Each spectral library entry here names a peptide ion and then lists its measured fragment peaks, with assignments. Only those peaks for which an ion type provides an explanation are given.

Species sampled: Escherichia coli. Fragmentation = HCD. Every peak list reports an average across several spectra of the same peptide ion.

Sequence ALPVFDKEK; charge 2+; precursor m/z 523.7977
84.045 7 E-H2O immonium
84.081 15 K-NH3 immonium
86.097 100 L/I immonium
102.055 5 E immonium
120.081 15 F immonium
129.102 31 y1-H2O
130.086 8 y1-NH3
147.113 15 y1
157.133 71 a2
169.133 60 internal PV-CO
185.128 20 b2
197.128 38 internal PV
244.129 4 internal DK
258.145 5 y2-H2O
276.155 4 y2
344.197 4 internal PVF
383.212 3 y6++
391.197 4 internal FDK
404.251 11 y3
422.731 9 y7-H2O++
431.737 98 y7++
459.223 8 internal PVFD
519.277 8 y4
520.237 6 internal FDKE
587.319 7 internal PVFDK
648.337 7 y5-H2O
666.345 58 y5
716.360 7 internal PVFDKE
717.374 4 internal PVFDKE isotope
765.413 23 y6
862.466 45 y7
Reliability: almost certain

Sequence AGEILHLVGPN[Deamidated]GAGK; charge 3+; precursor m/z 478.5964
101.072 29 a2
102.056 23 E immonium
110.072 67 H immonium
129.067 24 b2
129.103 100 y1-H2O
130.087 23 y1-NH3
147.114 40 y1
186.125 9 y2-H2O
187.109 34 y2-NH3
204.135 10 y2
332.196 19 y4
447.221 19 y5
475.759 15 y10++
544.275 11 y6
601.296 24 y7
700.367 19 y8
813.451 12 y9
Reliability: almost certain